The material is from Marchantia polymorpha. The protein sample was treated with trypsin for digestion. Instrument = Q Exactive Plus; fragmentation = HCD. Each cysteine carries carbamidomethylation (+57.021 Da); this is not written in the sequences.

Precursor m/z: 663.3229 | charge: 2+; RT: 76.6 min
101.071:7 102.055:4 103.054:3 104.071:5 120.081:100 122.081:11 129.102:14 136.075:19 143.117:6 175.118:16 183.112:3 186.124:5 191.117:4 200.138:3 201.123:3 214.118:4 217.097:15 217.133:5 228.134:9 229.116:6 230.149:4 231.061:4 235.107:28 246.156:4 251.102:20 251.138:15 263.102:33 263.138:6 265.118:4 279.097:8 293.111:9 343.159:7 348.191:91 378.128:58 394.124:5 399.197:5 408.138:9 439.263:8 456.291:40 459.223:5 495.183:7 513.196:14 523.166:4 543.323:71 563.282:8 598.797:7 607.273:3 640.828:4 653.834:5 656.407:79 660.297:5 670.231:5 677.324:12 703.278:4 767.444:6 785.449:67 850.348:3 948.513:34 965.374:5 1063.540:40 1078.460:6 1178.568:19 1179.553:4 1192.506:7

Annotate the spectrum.
y(1) +R (175.118), y(2) +A (246.156), y(4) +PL (456.291), y(5) +S (543.323), y(6) +L (656.407), y(7) +E (785.449), y(8) +Y (948.513), y(9) +D (1063.540), y(10) +D (1178.568), b(2) +FD (263.102), b(3) +D (378.128), b(5) +YE (670.231), y(4)-NH3 (439.263), y(7)-H2O (767.444), a(2) (235.107), LS-H2O internal (183.112), LS internal (201.123), DD internal (231.061), DY-CO internal (251.102), YE-CO internal (265.118), DY internal (279.097), YE internal (293.111), DDY internal (394.124), DYE internal (408.138), DDYE internal (523.166), E immonium (102.055), F immonium (120.081), Y immonium (136.075)

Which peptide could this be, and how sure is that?
FDDYELSPLAR (0.99)

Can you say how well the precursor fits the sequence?
Calculated m/z 663.3222 implies an error of +1.0 ppm.